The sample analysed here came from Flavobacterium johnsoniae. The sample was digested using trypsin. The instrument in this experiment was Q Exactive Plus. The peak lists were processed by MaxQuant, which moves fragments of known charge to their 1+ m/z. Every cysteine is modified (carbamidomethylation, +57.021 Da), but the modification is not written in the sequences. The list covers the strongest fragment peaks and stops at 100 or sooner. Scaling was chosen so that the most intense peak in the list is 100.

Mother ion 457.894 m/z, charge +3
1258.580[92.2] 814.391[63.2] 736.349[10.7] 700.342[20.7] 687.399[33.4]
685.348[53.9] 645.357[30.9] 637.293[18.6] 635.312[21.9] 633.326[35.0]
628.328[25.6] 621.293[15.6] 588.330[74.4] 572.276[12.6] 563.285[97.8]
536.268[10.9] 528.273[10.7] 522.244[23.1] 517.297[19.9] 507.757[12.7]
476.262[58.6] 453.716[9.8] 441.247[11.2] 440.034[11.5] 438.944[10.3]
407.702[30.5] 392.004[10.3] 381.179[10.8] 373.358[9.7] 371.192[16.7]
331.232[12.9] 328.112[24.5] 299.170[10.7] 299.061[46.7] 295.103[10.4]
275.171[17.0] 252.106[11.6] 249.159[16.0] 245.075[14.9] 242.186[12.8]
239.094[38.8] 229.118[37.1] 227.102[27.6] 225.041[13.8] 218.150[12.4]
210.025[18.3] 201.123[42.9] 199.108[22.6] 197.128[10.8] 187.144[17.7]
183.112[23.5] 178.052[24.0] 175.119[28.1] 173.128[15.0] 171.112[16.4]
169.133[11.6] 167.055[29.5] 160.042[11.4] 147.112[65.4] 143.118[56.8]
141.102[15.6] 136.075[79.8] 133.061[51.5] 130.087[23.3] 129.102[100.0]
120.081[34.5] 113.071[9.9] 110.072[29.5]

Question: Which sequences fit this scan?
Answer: LDETVNHSPGFR
Est. probability: 0.99

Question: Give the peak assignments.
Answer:
immonium H: 110.072
immonium F: 120.081
y1: 175.119
a2: 201.123
b2: 229.118
y7²⁺: 407.702
y4: 476.262
y9²⁺: 507.757
y5: 563.285
y10²⁺: 572.276
y11-NH3²⁺: 621.293
y6: 700.342
y7: 814.391
y11: 1258.580

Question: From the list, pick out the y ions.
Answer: y1, y4, y5, y6, y7, y9, y10 and y11.

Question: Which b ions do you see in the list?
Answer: b2.

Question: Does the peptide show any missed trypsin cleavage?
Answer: No, none.